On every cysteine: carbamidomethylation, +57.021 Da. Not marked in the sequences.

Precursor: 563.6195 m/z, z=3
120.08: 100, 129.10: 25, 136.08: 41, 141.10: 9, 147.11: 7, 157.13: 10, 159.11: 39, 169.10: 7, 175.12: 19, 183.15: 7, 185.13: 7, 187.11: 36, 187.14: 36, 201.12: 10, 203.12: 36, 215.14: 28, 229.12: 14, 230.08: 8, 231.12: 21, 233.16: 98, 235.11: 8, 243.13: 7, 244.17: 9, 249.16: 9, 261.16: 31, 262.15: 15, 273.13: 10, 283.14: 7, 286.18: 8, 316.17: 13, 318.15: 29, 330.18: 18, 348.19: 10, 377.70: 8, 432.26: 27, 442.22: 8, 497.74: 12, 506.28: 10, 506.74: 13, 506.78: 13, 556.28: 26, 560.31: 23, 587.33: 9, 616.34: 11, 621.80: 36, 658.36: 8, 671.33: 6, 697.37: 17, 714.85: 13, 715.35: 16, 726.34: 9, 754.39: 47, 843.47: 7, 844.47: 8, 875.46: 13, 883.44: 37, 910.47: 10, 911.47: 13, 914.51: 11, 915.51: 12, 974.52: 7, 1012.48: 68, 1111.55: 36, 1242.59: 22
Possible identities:
1. LFSVMVEEGHQGISR 99%
Modified residues: none
Calculated monoisotopic mass: 1687.8352 Da
Bond coverage: 12 of 14
Protein match: Peptidase M24 (Cthe_0541, A3DCU8)
Species: Acetivibrio thermocellus
Order taken from the database: L1-F2, G12-I13
Ion assignments: y1 = 175.12, y2 = 262.15, y4 = 432.26, y5 = 560.31, y6 = 697.37, y7 = 754.39, y7^2+ = 377.70, y8 = 883.44, y8^2+ = 442.22, y9 = 1012.48, y9^2+ = 506.74, y10 = 1111.55, y10^2+ = 556.28, y11 = 1242.59, y11^2+ = 621.80, y12^2+ = 671.33, y13^2+ = 714.85, b2 = 261.16, b3 = 348.19, y9-H2O^2+ = 497.74, b3-H2O = 330.18, a2 = 233.16, int. SV-CO = 159.11, int. SV-H2O = 169.10, int. SV = 187.11, int. IS = 201.12, int. VM-CO = 203.12, int. VE = 229.12, int. VM = 231.12, int. FS = 235.11, int. SVM = 318.15, imm. F = 120.08, y13^2+ M+1 = 715.35

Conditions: Conditions of this sample: organism: SEM1b microbial consortium (Ruminiclostridium thermocellum, Coprothermobacter proteolyticus, Methanothermobacter thermautotrophicus and others); material: cells from culture; medium: spruce cellulose medium; time: 13 h. Proteins were digested with trypsin. Instrument: Q Exactive, HCD.